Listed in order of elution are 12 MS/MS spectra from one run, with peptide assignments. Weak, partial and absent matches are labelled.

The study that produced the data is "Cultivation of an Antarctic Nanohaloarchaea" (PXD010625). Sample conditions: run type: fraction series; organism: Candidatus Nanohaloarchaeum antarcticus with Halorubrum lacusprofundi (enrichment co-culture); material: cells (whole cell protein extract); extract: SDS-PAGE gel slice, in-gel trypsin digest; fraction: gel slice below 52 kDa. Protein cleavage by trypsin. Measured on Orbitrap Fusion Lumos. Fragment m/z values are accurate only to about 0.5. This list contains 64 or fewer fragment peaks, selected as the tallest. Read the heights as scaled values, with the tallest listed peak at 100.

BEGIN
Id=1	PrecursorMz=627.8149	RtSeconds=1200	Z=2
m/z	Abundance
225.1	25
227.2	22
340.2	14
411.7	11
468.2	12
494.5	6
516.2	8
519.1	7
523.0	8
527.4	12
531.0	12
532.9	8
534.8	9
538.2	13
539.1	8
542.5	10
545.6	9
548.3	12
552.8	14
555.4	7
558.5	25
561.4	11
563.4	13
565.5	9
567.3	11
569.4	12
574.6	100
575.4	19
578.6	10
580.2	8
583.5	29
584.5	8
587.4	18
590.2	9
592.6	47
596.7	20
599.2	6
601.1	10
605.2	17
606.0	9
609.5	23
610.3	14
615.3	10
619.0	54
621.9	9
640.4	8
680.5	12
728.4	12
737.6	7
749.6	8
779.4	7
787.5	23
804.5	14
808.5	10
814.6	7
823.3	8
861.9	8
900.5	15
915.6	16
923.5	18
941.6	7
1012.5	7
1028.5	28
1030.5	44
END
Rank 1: SHDKFLD(+57.02)KHA (75%); or another sequence or form (25%)
Peak labels: b(2) (225.1) | y(2) (227.2) | b(3) (340.2) | b(4) (468.2) | y(4) (527.4) | b(9)-H2O++ (574.6) | a(5) (587.4) | b(5) (615.3) | precursor-H2O++ (619.0) | y(5) (640.4) | b(6) (728.4) | y(6) (787.5) | b(7) (900.5) | y(7) (915.6) | y(8)-H2O (1012.5) | b(8) (1028.5) | y(8) (1030.5)

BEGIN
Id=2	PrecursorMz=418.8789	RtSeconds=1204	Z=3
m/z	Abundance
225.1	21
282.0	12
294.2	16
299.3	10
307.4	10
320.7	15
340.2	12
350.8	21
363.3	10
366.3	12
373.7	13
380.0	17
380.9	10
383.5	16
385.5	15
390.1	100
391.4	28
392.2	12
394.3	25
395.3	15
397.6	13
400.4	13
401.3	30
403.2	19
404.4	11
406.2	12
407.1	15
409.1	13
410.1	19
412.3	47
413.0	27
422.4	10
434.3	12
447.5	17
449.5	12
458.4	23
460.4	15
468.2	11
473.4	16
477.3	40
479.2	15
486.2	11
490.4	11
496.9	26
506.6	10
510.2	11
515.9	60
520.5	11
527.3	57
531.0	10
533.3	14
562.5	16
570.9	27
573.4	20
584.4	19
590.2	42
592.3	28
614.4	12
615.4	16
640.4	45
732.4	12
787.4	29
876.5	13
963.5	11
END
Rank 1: SHDKFLDKH(+57.02)A (70%); or another sequence or form (30%)
Peak labels: b(2) (225.1) | y(5)++ (320.7) | b(3) (340.2) | y(9)+++ (390.1) | y(6)++ or y(3)-H2O (394.3) | y(3) (412.3) | b(7)++ (422.4) | y(7)++ (458.4) | b(4) (468.2) | b(8)-H2O++ (477.3) | b(8)++ (486.2) | y(8)++ (515.9) | y(4) (527.3) | y(9)++ (584.4) | b(5) (615.4) | y(5) (640.4) | y(6) (787.4)

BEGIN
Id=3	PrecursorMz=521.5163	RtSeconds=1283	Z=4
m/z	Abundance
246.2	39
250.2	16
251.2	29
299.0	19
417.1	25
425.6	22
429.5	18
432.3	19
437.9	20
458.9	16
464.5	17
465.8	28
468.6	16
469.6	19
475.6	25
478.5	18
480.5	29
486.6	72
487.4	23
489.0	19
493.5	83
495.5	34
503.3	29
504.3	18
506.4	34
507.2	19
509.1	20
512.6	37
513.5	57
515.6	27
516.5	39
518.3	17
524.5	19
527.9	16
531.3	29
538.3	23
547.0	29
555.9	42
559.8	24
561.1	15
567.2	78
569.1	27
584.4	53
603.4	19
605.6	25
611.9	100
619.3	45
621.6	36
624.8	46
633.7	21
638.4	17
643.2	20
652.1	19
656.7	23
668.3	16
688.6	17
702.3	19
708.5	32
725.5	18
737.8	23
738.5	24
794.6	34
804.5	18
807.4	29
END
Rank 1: LHKADDH(+57.02)VGVASAGHVADAR (30%); or LHKADDHVGVASAGH(+57.02)VADAR (10%); or LHKADD(+57.02)HVGVASAGHVADAR (10%); or LHKAD(+57.02)DHVGVASAGHVADAR (10%); or another sequence or form (40%)
The doubt is over which residue is modified.
Peak labels (top candidate): y(2) (246.2) | b(2) (251.2) | y(4) or b(4)-H2O (432.3) | b(7)++ (437.9) | y(5) (531.3) | y(12)++ (555.9) | y(13)++ (605.6) | y(18)+++ (611.9) | y(6) (668.3) | y(14)++ (702.3) | b(14)++ (708.5) | y(7) (725.5)

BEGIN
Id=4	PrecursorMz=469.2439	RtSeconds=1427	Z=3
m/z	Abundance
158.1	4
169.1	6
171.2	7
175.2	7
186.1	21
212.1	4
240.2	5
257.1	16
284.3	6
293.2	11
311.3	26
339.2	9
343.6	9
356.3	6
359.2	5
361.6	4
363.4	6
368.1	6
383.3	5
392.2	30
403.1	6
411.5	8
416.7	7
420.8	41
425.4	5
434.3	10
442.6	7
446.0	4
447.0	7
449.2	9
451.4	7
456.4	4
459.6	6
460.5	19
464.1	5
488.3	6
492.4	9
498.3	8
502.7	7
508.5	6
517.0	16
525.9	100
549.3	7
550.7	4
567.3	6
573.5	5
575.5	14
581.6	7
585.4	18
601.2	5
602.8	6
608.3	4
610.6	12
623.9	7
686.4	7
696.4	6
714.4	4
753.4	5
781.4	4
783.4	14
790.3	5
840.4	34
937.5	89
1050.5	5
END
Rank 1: ANAVLPGPH(+57.02)ETSR (50%); or ANAVLPGPHE(+57.02)TSR (20%); or another sequence or form (30%)
The doubt is over which residue is modified.
Peak labels (top candidate): b(2)-NH3 (169.1) | y(1) (175.2) | b(2) (186.1) | b(3) (257.1) | b(4)-NH3 (339.2) | y(5)++ (343.6) | b(4) (356.3) | y(3) (363.4) | y(6)++ (392.2) | y(7)++ (420.8) | b(9)-H2O++ or b(9)-NH3++ (449.2) | y(4) (492.4) | y(9)-H2O++ (517.0) | y(9)++ (525.9) | b(6)-NH3 (549.3) | y(10)++ (575.5) | y(11)++ (610.6) | y(5) (686.4) | y(6) (783.4) | y(7) (840.4) | y(8) (937.5) | y(9) (1050.5)

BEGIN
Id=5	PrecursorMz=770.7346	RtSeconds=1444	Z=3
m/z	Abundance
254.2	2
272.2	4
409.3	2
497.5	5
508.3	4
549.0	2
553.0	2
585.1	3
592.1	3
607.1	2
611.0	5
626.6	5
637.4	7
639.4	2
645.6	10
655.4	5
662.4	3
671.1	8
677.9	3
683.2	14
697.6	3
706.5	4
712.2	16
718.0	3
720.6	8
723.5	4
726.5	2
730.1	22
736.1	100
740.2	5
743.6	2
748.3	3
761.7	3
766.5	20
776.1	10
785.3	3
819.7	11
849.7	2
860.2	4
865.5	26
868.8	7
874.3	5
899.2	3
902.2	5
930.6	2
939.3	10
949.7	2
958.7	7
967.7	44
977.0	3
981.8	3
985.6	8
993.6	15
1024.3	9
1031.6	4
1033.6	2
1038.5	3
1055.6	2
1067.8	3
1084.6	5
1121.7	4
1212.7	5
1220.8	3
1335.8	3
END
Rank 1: ASLGGM(+57.02)VSSKDVQKVEEVHPR (40%); or (+57.02)-ASLGGMVSSKDVQKVEEVHPR (30%); or another sequence or form (30%)
The doubt is over which residue is modified.
Peak labels (top candidate): y(3) (409.3) | y(4) (508.3) | y(10)++ (611.0) | y(5) (637.4) | y(19)-H2O+++ (712.2) | y(6)-H2O (748.3) | y(6) (766.5) | y(13)++ (776.1) | y(14)++ (819.7) | y(7) (865.5) | b(17)++ (902.2) | y(8) (993.6) | y(9) (1121.7) | y(10) (1220.8) | y(11) (1335.8)

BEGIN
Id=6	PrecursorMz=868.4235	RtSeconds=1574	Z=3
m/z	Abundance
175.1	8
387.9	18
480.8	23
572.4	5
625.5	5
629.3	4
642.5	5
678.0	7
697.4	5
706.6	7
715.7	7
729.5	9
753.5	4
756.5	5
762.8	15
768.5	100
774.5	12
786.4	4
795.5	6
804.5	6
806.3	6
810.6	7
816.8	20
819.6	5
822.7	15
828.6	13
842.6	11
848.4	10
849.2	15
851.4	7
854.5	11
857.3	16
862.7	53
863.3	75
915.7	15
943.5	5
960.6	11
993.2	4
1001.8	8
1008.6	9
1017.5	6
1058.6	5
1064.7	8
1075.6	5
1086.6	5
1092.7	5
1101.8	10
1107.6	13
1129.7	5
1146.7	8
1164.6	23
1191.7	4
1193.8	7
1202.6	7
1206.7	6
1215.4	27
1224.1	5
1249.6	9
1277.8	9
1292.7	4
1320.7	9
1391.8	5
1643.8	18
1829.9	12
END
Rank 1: EGDLRLH(+57.02)ELEAHADADTAAEARR (20%); or EGD(+57.02)LRLHELEAHADADTAAEARR (10%); or another sequence or form (70%)
The doubt is over which residue is modified.
Peak labels (top candidate): y(1) (175.1) | y(7)++ (387.9) | y(9)++ or b(12)-H2O+++ (480.8) | b(10)++ (625.5) | y(12)++ (642.5) | y(13)++ (678.0) | b(12)++ (729.5) | y(20)+++ (768.5) | y(7) (774.5) | b(14)++ (822.7) | b(15)-H2O++ (849.2) | y(16)-H2O++ (854.5) | precursor-H2O+++ (862.7) | y(16)++ (863.3) | b(16)++ (915.7) | y(9)-NH3 (943.5) | y(9) or y(17)++ (960.6) | b(18)++ (1001.8) | y(10)-NH3 (1058.6) | y(10) (1075.6) | b(20)++ (1101.8) | y(11) (1146.7) | b(22)++ (1215.4) | b(10) (1249.6) | b(11) (1320.7) | b(14) (1643.8) | b(16) (1829.9)

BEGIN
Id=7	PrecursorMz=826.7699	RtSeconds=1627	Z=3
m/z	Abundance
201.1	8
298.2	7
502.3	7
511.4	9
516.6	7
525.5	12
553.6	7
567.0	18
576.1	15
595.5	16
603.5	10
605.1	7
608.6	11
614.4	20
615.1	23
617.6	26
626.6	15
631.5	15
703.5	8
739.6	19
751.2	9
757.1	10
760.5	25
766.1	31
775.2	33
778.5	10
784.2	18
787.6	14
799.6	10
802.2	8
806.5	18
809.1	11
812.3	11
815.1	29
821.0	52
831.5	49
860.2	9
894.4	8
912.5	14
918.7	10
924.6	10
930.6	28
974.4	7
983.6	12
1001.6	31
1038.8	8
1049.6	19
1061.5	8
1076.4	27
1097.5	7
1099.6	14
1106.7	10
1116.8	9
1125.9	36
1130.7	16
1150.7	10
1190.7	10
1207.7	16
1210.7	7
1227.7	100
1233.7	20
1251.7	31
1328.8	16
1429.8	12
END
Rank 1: EVVEE(+57.02)RLHTTPEAVAELNTRK (35%); or EVVE(+57.02)ERLHTTPEAVAELNTRK (35%); or another sequence or form (30%)
The doubt is over which residue is modified.
Peak labels (top candidate): a(2) (201.1) | b(8)++ (525.5) | b(9)++ (576.1) | y(11)++ or y(5)-NH3 (614.4) | b(10)++ (626.6) | y(5) (631.5) | b(12)++ (739.6) | y(6) (760.5) | b(13)-H2O++ (766.1) | b(13)++ (775.2) | precursor-H2O+++ (821.0) | y(7) (831.5) | b(15)++ (860.2) | b(7)-H2O (894.4) | b(7) (912.5) | y(16)++ (918.7) | b(16)++ (924.6) | y(8) (930.6) | y(9)-H2O (983.6) | y(9) (1001.6) | b(8) (1049.6) | y(18)++ (1076.4) | y(19)-H2O++ (1116.8) | y(19)++ (1125.9) | y(10) (1130.7) | b(9) (1150.7) | y(11)-NH3 (1210.7) | y(11) (1227.7) | b(10)-H2O (1233.7) | b(10) (1251.7) | y(12) (1328.8) | y(13) (1429.8)

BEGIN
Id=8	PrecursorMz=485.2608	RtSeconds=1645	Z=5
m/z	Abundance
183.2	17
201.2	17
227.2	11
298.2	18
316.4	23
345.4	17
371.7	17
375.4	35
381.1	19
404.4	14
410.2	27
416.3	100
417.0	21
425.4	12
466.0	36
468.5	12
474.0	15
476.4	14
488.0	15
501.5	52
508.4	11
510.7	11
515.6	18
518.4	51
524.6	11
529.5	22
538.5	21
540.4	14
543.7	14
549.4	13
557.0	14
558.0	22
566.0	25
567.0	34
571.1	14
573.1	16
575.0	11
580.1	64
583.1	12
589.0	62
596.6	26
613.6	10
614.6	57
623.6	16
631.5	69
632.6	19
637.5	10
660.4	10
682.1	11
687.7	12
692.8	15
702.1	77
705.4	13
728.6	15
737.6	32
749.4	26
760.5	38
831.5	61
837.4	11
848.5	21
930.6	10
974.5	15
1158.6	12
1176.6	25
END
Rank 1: EVVEERLHTTPEAVAELNTRK at M+1 (99%)
Explained intensity: 52%
Order taken from the database: E1-T10, T19-K21
Peak labels: a(2) (201.2) | y(5)++ (316.4) | y(3) (404.4) | y(11)+++ (410.2) | y(7)++ (416.3) | y(8)++ (466.0) | y(9)++ (501.5) | y(4) (518.4) | y(10)++ (566.0) | b(10)-H2O++ (589.0) | y(11)++ (614.6) | y(5) (631.5) | y(5) M+1 (632.6) | b(11)-H2O++ (637.5) | b(12)-H2O++ (702.1) | b(13)-H2O++ (737.6) | y(6) (760.5) | y(7) (831.5) | b(7)-H2O (837.4) | y(8) (930.6) | b(10)-H2O (1176.6)

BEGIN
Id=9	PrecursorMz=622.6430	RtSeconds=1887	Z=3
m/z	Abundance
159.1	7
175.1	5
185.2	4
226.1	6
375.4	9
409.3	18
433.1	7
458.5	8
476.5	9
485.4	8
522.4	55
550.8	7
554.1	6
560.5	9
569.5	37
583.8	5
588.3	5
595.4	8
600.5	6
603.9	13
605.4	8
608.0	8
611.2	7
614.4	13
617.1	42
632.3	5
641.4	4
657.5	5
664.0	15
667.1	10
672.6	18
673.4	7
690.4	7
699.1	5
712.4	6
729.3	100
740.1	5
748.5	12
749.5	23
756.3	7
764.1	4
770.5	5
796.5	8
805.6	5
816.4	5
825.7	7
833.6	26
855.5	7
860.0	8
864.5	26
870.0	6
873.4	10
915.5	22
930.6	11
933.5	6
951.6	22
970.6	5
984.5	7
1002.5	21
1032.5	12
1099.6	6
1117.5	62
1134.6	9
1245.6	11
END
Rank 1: (+57.02)-AAREEDWSDKVLSFR (25%); or AARE(+57.02)EDWSDKVLSFR (25%); or AAREE(+57.02)DWSDKVLSFR (10%); or another sequence or form (40%)
The doubt is over which residue is modified.
Peak labels (top candidate): imm(W) (159.1) | y(1) (175.1) | y(6)++ (375.4) | y(3) (409.3) | y(7)++ (433.1) | b(7)++ (458.5) | y(8)++ (476.5) | b(4) (485.4) | y(4) (522.4) | y(9)-H2O++ (560.5) | y(9)++ (569.5) | b(5) or b(10)-H2O++ (614.4) | precursor-H2O+++ (617.1) | b(11)-H2O++ (664.0) | b(6)-NH3 (712.4) | b(6) (729.3) | y(6) (749.5) | y(7) (864.5) | b(7) (915.5) | y(8) (951.6) | b(8)-H2O (984.5) | b(8) (1002.5) | b(9) (1117.5) | b(10) (1245.6)

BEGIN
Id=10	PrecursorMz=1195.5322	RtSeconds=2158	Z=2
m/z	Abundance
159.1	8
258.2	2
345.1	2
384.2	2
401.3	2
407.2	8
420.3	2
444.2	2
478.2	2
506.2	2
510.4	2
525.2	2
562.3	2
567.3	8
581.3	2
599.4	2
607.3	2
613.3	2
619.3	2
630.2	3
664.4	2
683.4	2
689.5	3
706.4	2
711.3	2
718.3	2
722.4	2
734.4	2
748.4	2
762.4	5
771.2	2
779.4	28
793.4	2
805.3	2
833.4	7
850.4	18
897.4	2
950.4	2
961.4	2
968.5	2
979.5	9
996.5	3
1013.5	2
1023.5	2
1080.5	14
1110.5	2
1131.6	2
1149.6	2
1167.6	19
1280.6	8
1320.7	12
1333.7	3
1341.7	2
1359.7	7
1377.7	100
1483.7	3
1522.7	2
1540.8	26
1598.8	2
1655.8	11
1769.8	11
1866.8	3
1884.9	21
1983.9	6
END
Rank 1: GYWVDNDYPLSTE(+57.02)APDFTSR (35%); or GYWVDNDYPLSTEAPD(+57.02)FTSR (25%); or another sequence or form (40%)
The doubt is over which residue is modified.
Peak labels (top candidate): imm(W) (159.1) | b(3) (407.2) | b(4) (506.2) | y(4) (510.4) | y(5)-H2O (607.3) | y(12)++ (689.5) | b(6)-NH3 (718.3) | y(6) (722.4) | y(7) (793.4) | b(7)-NH3 (833.4) | b(7) (850.4) | y(8) (979.5) | b(8)-NH3 (996.5) | b(8) (1013.5) | y(9) (1080.5) | b(9) (1110.5) | y(10) (1167.6) | y(11) (1280.6) | y(12)-H2O (1359.7) | y(12) (1377.7) | y(13)-H2O (1522.7) | y(13) (1540.8) | y(14) (1655.8) | y(15) (1769.8) | y(16)-H2O (1866.8) | y(16) (1884.9) | y(17) (1983.9)

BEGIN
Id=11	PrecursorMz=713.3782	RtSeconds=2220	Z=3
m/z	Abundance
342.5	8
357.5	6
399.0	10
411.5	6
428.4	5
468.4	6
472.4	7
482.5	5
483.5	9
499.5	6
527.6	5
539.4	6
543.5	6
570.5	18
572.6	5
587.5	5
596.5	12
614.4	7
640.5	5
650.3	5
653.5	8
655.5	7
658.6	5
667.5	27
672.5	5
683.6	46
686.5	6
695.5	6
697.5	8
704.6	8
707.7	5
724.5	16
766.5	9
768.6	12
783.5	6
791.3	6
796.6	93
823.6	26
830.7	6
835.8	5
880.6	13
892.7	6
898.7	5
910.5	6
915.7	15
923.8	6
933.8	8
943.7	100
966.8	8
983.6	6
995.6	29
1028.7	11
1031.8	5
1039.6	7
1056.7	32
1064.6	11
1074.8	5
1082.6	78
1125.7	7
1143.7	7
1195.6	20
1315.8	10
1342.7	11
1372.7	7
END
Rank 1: RVDQALLFISD(+57.02)GVANATYK (65%); or another sequence or form (35%)
Peak labels: b(7)++ (399.0) | y(3) (411.5) | b(8)++ (472.4) | y(4) (482.5) | b(4) (499.5) | b(5) (570.5) | b(10)++ (572.6) | y(5) (596.5) | a(6) (655.5) | b(11)++ (658.6) | y(6) (667.5) | b(6) (683.6) | y(7) (766.5) | a(7) (768.6) | b(7) (796.6) | y(8) (823.6) | b(8) (943.7) | y(9) (995.6) | a(9) (1028.7) | b(9) (1056.7) | y(10)-H2O (1064.6) | y(10) (1082.6) | b(10) (1143.7) | y(11) (1195.6) | b(11) (1315.8) | y(12) (1342.7) | b(12) (1372.7)

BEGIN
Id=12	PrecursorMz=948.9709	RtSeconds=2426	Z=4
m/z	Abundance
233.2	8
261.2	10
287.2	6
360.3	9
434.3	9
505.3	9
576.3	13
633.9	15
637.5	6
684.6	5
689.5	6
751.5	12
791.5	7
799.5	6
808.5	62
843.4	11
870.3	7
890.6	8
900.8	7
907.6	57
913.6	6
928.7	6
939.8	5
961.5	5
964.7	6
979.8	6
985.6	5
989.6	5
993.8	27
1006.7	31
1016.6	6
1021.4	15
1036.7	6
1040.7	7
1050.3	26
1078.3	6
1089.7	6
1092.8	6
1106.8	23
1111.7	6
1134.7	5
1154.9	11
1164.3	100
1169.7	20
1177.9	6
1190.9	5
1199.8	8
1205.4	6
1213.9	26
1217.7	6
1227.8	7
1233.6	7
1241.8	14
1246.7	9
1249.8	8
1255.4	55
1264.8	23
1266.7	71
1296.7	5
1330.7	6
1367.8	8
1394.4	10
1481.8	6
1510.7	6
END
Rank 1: D(+57.02)NFAALKEAAEETTNHGELLDVTPYVVGNSVYLR (55%); or (+57.02)-DNFAALKEAAEETTNHGELLDVTPYVVGNSVYLR (15%); or another sequence or form (30%)
The doubt is over which residue is modified.
Peak labels (top candidate): b(2) (287.2) | b(3) (434.3) | b(4) (505.3) | b(5) (576.3) | y(11)++ (633.9) | y(5) (637.5) | y(12)++ (684.6) | b(6) (689.5) | y(6) (751.5) | b(7)-H2O (799.5) | y(7) (808.5) | b(23)+++ (843.4) | y(8)-NH3 (890.6) | b(16)++ (900.8) | y(8) (907.6) | b(18)++ (993.8) | y(9) (1006.7) | b(19)++ (1050.3) | b(20)++ (1106.8) | b(21)++ (1164.3) | b(22)++ (1213.9) | b(11) (1217.7) | y(11)-NH3 (1249.8) | b(23)-H2O++ (1255.4) | y(11) (1266.7) | y(12) (1367.8) | b(25)++ (1394.4)